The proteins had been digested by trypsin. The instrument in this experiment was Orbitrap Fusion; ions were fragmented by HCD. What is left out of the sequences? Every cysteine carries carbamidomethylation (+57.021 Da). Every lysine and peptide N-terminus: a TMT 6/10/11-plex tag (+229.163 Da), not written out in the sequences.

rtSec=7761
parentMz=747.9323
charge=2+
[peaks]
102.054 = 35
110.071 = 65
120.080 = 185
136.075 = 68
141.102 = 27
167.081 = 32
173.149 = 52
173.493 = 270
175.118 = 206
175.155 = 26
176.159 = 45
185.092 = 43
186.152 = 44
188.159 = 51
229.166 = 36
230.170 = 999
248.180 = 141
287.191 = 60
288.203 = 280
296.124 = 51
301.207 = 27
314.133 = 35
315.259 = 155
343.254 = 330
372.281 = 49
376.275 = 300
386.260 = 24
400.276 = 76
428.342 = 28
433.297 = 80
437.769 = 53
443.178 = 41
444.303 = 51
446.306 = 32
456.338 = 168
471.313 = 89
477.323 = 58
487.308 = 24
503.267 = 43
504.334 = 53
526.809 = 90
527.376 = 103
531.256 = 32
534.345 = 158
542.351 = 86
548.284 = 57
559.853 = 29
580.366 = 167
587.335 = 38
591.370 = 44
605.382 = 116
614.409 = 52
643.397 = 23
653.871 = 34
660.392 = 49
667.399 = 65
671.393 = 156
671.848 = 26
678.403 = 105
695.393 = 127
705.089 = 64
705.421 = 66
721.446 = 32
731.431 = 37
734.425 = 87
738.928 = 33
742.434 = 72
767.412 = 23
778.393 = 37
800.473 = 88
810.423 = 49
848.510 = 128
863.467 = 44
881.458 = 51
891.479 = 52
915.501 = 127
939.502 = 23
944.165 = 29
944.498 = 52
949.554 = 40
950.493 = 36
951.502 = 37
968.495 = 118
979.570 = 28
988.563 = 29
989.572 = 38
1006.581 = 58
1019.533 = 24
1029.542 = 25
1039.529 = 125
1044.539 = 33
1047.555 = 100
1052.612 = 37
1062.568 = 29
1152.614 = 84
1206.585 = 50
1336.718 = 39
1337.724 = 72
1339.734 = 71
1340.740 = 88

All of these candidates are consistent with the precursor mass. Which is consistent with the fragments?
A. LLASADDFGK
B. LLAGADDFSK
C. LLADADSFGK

It's A: LLASADDFGK. The b and y ion matches total 16 for A, 7 for B and 12 for C.

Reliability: 99%
Assignments: y1 +K = 376.28 | y2 +G = 433.30 | y3 +F = 580.37 | y4 +D = 695.39 | y5 +D = 810.42 | y6 +A = 881.46 | y7 +S = 968.50 | y8 +A = 1039.53 | y9 +L = 1152.61 | b1 +L = 343.25 | b2 +L = 456.34 | b3 +A = 527.38 | b4 +S = 614.41 | b6 +AD = 800.47 | b7 +D = 915.50 | b8 +F = 1062.57 | a1 = 315.26 | a2 = 428.34 | precursor-H2O²⁺ = 738.93 | imm. F = 120.08 | cleaved tag = 230.17
Looks chimeric with: GIAAEAPMKEEYADFKPFER [z=4] - y1 = 175.12 | b2 = 400.28 | b3 = 471.31 | b4 = 542.35 | y4 = 548.28 | b5 = 671.39 | b6 = 742.43 | y6 = 1052.61